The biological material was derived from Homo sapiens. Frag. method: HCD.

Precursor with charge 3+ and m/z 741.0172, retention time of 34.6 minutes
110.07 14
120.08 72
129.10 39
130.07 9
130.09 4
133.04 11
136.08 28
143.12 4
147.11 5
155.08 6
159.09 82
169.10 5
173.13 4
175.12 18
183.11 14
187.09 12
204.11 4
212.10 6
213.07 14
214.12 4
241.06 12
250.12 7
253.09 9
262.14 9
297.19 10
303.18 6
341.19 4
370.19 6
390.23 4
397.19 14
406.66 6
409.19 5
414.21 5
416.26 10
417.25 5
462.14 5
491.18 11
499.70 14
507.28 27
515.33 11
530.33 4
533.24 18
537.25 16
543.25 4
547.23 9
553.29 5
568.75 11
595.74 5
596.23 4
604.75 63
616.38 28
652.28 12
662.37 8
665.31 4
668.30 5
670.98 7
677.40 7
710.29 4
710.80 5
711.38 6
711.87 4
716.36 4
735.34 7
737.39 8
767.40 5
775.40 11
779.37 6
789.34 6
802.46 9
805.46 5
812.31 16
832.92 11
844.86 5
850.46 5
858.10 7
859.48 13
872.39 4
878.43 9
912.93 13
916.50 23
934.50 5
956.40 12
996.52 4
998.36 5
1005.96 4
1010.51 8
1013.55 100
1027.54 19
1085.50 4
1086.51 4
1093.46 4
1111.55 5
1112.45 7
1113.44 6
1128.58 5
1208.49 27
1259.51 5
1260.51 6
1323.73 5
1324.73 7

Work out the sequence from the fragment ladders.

Converting the precursor at m/z 741.0172 (3+) to neutral mass gives 2220.030 Da.

Here is the y series, read from the C-terminus and starting from water plus a proton (19.018):
y1 175.12: +156.10 = R
y2 303.18: +128.06 = Q
y3 416.26: +113.08 = L/I
y4 515.33: +99.07 = V
y5 616.38: +101.05 = T
y6 802.46: +186.08 = W
y7 859.48: +57.02 = G
y8 916.50: +57.02 = G
y9 1013.55: +97.05 = P
y10 1128.58: +115.03 = D
The last y ion falls 1092.46 short of MH+, which corresponds to residues not identified by this step

Starting from a proton (1.007), the b series reads from the N-terminus:
b(n) 397.19: +396.18 = residues not identified by this step
b(n) 956.40: +559.21 = residues not identified by this step
b(n) 1093.46: +137.06 = H
b(n) 1208.49: +115.03 = D

Putting the steps together: [396.18 Da][559.21 Da]HDPGGWTVLQR. This is not a full sequence. Mass does not tell L from I, so L stands for either.

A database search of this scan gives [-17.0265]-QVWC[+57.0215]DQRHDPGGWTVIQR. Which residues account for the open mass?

396.18: [-17.0265]-QVW, 396.180 by calculation
559.21: C[+57.0215]DQR, 559.217 by calculation
Whole peptide: calculated 2220.028 Da, measured 2220.030.

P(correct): 0.99
Interpreted peaks: imm. H 110.07; imm. C(cam) 133.04; internal-PG 155.08; imm. W 159.09; y1 175.12; a2 183.11; internal-PGG 212.10; internal-HD 253.09; y2 303.18; b3 397.19; internal-RHD 409.19; y3 416.26; internal-WC[+57.0215]D 462.14; y9 2+ 507.28; y4 515.33; internal-DQRH 537.25; b8 2+ 547.23; b9-H2O 2+ 595.74; b9-NH3 2+ 596.23; b9 2+ 604.75; y5 616.38; y16 3+ 670.98; b12 2+ 710.29; b12 2+ iso1 710.80; parent-NH3 3+ 735.34; y13 2+ 775.40; y6 802.46; y14 2+ 832.92; b14-H2O 2+ 844.86; y7 859.48; y15 2+ 912.93; y8 916.50; b7 956.40; y9-NH3 996.52; y16 2+ 1005.96; y9 1013.55; b8 1093.46; y10-NH3 1111.55; y10 1128.58; b9 1208.49